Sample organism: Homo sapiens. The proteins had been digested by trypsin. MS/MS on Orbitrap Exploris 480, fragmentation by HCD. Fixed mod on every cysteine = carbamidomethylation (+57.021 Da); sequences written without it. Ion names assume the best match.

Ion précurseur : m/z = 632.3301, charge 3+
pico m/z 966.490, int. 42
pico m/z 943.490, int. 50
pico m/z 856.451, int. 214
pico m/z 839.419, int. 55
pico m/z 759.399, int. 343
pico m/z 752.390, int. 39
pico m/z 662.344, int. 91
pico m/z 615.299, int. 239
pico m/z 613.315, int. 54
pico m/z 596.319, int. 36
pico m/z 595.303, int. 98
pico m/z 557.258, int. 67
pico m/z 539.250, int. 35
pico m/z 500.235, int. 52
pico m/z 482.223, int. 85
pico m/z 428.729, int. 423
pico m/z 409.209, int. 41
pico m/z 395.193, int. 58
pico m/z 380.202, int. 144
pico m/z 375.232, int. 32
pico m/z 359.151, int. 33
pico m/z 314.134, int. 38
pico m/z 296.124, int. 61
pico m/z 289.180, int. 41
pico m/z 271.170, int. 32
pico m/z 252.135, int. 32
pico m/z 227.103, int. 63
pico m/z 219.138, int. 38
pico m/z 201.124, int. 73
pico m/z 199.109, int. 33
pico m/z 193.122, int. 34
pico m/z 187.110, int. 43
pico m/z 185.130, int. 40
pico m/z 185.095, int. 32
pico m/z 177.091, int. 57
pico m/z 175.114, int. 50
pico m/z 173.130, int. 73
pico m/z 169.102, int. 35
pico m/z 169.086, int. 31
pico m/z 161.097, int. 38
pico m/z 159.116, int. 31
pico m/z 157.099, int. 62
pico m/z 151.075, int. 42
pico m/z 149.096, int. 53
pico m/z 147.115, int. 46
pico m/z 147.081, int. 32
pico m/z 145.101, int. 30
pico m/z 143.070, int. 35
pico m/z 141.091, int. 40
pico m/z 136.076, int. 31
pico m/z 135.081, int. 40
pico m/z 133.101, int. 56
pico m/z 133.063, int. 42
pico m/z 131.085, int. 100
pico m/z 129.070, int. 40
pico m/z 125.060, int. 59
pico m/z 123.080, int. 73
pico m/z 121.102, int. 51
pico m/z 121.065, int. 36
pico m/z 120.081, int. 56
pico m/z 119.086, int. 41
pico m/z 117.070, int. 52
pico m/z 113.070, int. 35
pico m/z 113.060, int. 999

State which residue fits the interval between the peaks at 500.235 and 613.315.
A residue mass of 113.084, that of leucine or isoleucine (L/I), matches the observed gap of 113.080.

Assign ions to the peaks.
375.232: y_3, 662.344: y_6, 759.399: y_7, 380.202: y_7^2, 856.451: y_8, 428.729: y_8^2, 943.490: y_9, 314.134: b_3, 500.235: b_5, 613.315: b_6, 839.419: b_8, 296.124: b_3-18, 395.193: b_4-18, 482.223: b_5-18, 595.303: b_6-18, 185.095: a_2, 252.135: int(PPG)

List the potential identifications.
DPTVSIPELSPPGTEVTR
Confidence: secure
Alternative assignments: none

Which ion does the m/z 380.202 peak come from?
That peak, m/z 380.202, is y_7^2: the last 7 residues (PGTEVTR), charge 2+.

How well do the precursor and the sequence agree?
The m/z calculates to 632.3301, so the error is +0.1 ppm.

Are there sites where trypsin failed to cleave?
No.